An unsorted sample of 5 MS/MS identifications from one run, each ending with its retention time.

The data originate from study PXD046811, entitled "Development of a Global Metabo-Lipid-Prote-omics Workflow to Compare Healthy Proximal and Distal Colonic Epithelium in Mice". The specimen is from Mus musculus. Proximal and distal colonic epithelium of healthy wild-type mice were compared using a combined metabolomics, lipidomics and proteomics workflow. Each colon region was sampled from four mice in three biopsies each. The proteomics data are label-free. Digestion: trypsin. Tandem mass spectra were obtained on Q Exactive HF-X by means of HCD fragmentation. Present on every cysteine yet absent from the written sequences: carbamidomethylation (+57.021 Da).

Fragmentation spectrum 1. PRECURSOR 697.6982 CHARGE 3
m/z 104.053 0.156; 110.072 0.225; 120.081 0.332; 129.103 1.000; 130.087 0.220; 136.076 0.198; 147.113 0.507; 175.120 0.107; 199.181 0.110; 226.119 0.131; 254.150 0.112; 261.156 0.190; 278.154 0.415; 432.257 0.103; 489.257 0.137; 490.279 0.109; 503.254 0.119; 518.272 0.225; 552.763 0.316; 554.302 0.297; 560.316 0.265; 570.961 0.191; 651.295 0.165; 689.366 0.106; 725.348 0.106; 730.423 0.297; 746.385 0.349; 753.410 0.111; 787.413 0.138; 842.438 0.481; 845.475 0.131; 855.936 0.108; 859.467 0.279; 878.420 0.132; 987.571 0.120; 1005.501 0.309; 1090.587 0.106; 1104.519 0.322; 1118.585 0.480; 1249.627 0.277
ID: (pyro)-QGIVHLDLKPENIMCVNK
Est. probability: 99%
Fragment assignments: 147.113 -> y1 | 261.156 -> y2 | 651.295 -> y5 | 878.420 -> y7 | 1104.519 -> y9 | 552.763 -> y9++ | 787.413 -> y13++ | 855.936 -> y14++ | 518.272 -> b5 | 746.385 -> b7 | 859.467 -> b8 | 987.571 -> b9 | 129.103 -> y1-H2O | 130.087 -> y1-NH3 | 842.438 -> b8-NH3 | 254.150 -> a3 | 490.279 -> a5 | 104.053 -> imm(M) | 110.072 -> imm(H)
Recorded at 94.1 min

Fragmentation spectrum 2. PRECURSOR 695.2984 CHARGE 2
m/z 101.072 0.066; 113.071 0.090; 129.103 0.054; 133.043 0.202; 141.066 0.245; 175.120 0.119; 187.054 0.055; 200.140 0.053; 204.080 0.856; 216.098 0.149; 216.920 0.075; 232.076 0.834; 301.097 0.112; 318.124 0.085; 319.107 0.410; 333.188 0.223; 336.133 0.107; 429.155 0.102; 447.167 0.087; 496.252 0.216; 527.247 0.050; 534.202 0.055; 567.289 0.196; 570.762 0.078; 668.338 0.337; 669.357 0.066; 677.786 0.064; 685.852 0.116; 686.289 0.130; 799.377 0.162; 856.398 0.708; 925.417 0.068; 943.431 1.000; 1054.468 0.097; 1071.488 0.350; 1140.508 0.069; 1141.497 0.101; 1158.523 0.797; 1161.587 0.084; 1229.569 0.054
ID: CASQSGMTAYGTR
Est. probability: 99%
Fragment assignments: 175.120 -> y1 | 333.188 -> y3 | 496.252 -> y4 | 567.289 -> y5 | 668.338 -> y6 | 799.377 -> y7 | 856.398 -> y8 | 943.431 -> y9 | 1071.488 -> y10 | 1158.523 -> y11 | 1229.569 -> y12 | 232.076 -> b2 | 319.107 -> b3 | 447.167 -> b4 | 534.202 -> b5 | 925.417 -> y9-H2O | 1054.468 -> y10-NH3 | 527.247 -> y10-H2O++ | 1140.508 -> y11-H2O | 1141.497 -> y11-NH3 | 570.762 -> y11-H2O++ | 301.097 -> b3-H2O | 429.155 -> b4-H2O | 133.043 -> a1 | 204.080 -> a2 | 686.289 -> p-H2O++ | 216.098 -> int. SQ | 101.072 -> imm(Q)
Recorded at 36.4 min

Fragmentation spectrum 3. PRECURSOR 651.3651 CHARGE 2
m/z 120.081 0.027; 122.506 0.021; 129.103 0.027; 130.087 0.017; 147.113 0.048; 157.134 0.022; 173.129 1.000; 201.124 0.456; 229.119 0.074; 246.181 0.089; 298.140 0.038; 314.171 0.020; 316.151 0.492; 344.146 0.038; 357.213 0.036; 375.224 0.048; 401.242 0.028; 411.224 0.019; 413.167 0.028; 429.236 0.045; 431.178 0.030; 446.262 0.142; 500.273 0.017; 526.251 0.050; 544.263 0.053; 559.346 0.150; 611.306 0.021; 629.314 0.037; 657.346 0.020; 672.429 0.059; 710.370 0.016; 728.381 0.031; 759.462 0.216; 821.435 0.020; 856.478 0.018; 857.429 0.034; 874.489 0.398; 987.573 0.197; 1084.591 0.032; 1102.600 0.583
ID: SLNLDSIIAEVK
Est. probability: 90%
Fragment assignments: 147.113 -> y1 | 246.181 -> y2 | 375.224 -> y3 | 446.262 -> y4 | 559.346 -> y5 | 672.429 -> y6 | 759.462 -> y7 | 874.489 -> y8 | 987.573 -> y9 | 201.124 -> b2 | 856.478 -> b8 | 129.103 -> y1-H2O | 130.087 -> y1-NH3 | 357.213 -> y3-H2O | 429.236 -> y4-NH3 | 1084.591 -> y10-NH3 | 298.140 -> b3-NH3 | 411.224 -> b4-NH3 | 526.251 -> b5-NH3 | 173.129 -> a2 | 229.119 -> int. LD | 314.171 -> int. IAE | 316.151 -> int. LDS
Recorded at 107.2 min

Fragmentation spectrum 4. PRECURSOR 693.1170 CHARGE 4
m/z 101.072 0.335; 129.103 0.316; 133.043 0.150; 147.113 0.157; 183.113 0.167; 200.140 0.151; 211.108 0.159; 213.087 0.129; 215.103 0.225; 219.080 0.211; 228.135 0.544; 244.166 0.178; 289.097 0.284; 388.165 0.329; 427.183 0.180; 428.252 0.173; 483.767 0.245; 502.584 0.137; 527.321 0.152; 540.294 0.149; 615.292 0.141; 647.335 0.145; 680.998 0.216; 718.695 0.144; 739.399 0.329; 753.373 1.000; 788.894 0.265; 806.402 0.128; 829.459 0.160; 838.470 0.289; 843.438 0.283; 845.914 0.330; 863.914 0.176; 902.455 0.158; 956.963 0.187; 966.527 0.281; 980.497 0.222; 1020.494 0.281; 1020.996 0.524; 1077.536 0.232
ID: VDIKAPDVQLNAPDVDVHGPEWNLK
Est. probability: 90%
Fragment assignments: 147.113 -> y1 | 843.438 -> y7 | 980.497 -> y8 | 647.335 -> y11++ | 753.373 -> y13++ | 502.584 -> y13+++ | 788.894 -> y14++ | 845.914 -> y15++ | 902.455 -> y16++ | 215.103 -> b2 | 527.321 -> b5 | 739.399 -> b7 | 838.470 -> b8 | 966.527 -> b9 | 483.767 -> b9++ | 129.103 -> y1-H2O | 200.140 -> int. KA | 213.087 -> int. PD | 228.135 -> int. VQ | 427.183 -> int. PDVD | 428.252 -> int. DIKA | 101.072 -> imm(Q)
Recorded at 90.4 min

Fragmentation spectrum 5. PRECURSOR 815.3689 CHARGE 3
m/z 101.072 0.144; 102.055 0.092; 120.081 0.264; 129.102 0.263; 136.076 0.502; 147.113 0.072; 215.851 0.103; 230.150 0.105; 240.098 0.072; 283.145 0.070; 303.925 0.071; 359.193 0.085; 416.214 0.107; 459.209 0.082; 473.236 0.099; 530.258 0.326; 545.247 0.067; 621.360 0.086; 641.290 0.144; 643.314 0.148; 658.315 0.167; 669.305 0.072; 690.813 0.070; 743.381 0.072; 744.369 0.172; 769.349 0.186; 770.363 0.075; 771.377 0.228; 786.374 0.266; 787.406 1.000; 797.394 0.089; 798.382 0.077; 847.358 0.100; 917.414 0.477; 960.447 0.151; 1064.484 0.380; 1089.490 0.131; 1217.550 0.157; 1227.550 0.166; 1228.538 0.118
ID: TKIDCDNLEQYFMQQGGGPDK
Est. probability: 99%
Fragment assignments: 147.113 -> y1 | 359.193 -> y3 | 416.214 -> y4 | 473.236 -> y5 | 530.258 -> y6 | 658.315 -> y7 | 786.374 -> y8 | 917.414 -> y9 | 459.209 -> y9++ | 1064.484 -> y10 | 1227.550 -> y11 | 230.150 -> b2 | 847.358 -> b7 | 960.447 -> b8 | 1089.490 -> b9 | 545.247 -> b9++ | 1217.550 -> b10 | 690.813 -> b11++ | 129.102 -> y1-H2O | 641.290 -> y7-NH3 | 769.349 -> y8-NH3 | 669.305 -> y12-H2O++ | 101.072 -> imm(Q) | 102.055 -> imm(E) | 120.081 -> imm(F) | 136.076 -> imm(Y)
Recorded at 84.2 min